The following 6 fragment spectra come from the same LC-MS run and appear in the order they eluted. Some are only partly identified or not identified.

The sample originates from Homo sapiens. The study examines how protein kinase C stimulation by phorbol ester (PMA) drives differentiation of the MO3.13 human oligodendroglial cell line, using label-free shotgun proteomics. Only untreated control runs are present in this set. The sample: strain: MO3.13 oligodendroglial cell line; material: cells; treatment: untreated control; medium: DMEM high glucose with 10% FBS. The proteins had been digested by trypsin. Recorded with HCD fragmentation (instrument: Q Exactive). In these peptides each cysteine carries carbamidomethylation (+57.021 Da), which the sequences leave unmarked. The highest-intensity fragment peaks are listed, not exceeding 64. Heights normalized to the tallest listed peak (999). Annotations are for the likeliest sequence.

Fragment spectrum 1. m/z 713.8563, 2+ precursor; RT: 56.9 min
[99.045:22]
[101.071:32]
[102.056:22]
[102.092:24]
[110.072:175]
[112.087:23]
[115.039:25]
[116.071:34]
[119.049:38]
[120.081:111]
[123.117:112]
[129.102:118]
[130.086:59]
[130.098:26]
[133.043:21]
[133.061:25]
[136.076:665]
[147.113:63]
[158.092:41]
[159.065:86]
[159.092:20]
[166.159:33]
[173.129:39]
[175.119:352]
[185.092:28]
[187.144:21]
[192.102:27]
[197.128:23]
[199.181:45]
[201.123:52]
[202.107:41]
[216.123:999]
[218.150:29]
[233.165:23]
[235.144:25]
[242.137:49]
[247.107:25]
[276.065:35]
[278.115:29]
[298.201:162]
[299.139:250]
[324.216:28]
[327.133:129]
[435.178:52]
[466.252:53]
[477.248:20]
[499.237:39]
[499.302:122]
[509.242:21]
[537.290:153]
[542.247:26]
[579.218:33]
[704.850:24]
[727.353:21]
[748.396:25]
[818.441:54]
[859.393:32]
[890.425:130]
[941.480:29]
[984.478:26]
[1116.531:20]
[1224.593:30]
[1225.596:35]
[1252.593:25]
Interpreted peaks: no assignments
Proposed sequence: unknown
Measured neutral mass: 1425.698 Da

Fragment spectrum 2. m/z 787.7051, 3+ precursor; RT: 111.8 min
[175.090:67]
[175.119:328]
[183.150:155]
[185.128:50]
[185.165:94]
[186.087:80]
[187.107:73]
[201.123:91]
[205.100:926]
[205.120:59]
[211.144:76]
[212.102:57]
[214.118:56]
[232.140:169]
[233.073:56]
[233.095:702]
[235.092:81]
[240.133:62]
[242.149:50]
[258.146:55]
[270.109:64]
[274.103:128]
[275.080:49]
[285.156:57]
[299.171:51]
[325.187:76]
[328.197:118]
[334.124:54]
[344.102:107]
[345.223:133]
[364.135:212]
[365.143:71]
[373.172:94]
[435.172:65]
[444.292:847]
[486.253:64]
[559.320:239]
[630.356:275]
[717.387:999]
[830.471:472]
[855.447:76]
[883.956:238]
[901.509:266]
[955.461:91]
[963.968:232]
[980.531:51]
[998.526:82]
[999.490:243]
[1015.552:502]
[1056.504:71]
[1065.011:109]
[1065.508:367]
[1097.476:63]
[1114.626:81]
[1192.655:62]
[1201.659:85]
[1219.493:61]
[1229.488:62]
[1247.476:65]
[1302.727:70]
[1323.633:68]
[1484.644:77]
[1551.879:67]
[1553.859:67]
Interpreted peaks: no assignments
Proposed sequence: no confident match
Measured neutral mass: 2360.093 Da

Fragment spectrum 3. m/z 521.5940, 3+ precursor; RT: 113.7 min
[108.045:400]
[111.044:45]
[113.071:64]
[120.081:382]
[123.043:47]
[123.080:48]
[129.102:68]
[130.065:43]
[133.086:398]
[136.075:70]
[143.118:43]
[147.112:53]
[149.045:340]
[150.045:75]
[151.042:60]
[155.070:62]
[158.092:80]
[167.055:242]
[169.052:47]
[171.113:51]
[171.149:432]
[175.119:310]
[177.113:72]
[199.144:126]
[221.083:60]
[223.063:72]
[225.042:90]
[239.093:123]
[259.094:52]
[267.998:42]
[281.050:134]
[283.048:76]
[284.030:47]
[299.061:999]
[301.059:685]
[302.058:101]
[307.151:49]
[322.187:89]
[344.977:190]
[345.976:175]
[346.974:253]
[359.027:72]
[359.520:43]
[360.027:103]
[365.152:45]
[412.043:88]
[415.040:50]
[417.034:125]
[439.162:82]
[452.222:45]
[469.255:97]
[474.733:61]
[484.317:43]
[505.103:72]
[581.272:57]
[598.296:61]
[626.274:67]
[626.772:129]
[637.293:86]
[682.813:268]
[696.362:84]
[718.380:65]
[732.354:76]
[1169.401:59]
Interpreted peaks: 175.119 = y1 +R | 322.187 = y2 +F | 469.255 = y3 +F | 598.296 = y4 +E | 626.274 = y11²⁺ | 682.813 = y12²⁺ +I | 732.354 = y13²⁺ +V | 199.144 = b2 +VV | 637.293 = b6 | 158.092 = y1-NH3 | 581.272 = y4-NH3 | 171.149 = a2 | 439.162 = int. IGMD(+21.98) | 120.081 = imm(F)
Proposed sequence: VVIGMDVAASEFFR with a sodium ion in place of a proton (+21.982 Da) (unlocalised)
Confidence: 90%
Protein: Alpha-enolase (ENO1, P06733) | Measured neutral mass: 1561.760 Da

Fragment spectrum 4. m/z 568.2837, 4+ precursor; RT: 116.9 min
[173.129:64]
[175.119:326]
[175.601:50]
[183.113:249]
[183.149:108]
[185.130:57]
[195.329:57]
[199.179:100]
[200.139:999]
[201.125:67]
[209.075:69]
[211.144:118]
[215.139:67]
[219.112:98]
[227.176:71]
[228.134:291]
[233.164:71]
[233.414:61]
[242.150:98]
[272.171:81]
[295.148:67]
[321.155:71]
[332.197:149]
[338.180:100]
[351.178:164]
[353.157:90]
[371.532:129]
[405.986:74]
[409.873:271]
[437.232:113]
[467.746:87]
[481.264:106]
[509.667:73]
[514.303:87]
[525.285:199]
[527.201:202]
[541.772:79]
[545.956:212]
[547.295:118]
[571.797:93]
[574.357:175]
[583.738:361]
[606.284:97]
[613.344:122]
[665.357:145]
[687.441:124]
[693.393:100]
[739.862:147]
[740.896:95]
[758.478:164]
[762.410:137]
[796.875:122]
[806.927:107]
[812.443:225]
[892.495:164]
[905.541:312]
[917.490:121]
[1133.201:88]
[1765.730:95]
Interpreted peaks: 175.119 = y1 +R | 338.180 = y2 +Y | 693.393 = y5 +ELL | 892.495 = y7 +AQ | 796.875 = y13²⁺ | 606.284 = y15³⁺ +SH | 228.134 = b2 +IN | 583.738 = b10²⁺ | 321.155 = y2-NH3 | 200.139 = a2
Proposed sequence: INLLSHDYGDIVAQELLYR, carrying a calcium ion in place of two protons (+37.947 Da) at an undetermined site
Confidence: 40%
Measured neutral mass: 2269.106 Da

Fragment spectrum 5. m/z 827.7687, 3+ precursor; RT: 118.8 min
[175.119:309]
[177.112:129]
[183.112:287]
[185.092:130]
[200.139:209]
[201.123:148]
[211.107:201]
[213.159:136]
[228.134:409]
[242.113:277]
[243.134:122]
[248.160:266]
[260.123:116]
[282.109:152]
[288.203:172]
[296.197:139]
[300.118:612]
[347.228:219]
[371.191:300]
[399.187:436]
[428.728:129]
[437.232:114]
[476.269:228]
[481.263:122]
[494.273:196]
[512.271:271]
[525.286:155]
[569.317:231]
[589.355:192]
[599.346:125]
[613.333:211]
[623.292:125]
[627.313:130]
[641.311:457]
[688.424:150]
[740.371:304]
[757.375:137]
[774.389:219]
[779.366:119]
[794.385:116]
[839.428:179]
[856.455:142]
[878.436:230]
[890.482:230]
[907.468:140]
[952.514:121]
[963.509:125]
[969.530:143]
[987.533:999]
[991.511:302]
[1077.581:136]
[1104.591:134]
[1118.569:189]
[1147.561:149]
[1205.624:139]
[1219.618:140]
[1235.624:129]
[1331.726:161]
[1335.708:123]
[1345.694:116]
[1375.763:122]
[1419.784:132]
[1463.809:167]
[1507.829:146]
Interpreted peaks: no assignments
Proposed sequence: none found
Measured neutral mass: 2480.284 Da

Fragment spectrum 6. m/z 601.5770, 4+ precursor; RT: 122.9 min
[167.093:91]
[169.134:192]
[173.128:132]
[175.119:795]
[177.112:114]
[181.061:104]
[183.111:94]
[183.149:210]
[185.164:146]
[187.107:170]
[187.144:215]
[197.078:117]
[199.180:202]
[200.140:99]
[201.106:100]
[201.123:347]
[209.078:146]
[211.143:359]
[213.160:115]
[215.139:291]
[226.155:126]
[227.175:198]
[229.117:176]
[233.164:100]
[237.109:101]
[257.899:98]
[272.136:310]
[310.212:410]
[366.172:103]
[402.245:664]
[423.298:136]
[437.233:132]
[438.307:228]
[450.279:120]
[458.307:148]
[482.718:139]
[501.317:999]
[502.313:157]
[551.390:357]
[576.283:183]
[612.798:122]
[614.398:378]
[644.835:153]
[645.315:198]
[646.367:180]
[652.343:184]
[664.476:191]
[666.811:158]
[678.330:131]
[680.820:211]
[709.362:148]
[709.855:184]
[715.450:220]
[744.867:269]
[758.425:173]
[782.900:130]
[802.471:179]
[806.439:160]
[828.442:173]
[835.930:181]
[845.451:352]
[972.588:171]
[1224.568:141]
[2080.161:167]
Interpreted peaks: 175.119 = y1 +R | 402.245 = y3 +LN | 501.317 = y4 +V | 614.398 = y5 +L | 715.450 = y6 +T | 802.471 = y7 +S | 226.155 = b2 +KP | 438.307 = b4 +LV | 551.390 = b5 +I | 664.476 = b6 +I | 644.835 = b12²⁺ | 709.362 = b13²⁺ +E | 744.867 = b14²⁺ +A | 272.136 = y2-NH3 | 211.143 = b4-NH3²⁺ | 835.930 = b16-H2O²⁺ | 173.128 = int. LS-CO | 183.111 = int. LS-H2O | 185.164 = int. LV-CO | 187.144 = int. TL-CO | 199.180 = int. II-CO | 201.123 = int. LS | 213.160 = int. LV | 215.139 = int. TL | 227.175 = int. II | 310.212 = int. PLV | 423.298 = int. PLVI
Proposed sequence: KPLVIIAEDVDGEALSTLVLNR with a calcium ion in place of two protons (+37.947 Da); the site is not settled
Confidence: 90%
Protein: 60 kDa heat shock protein, mitochondrial (HSPD1, P10809) | Measured neutral mass: 2402.279 Da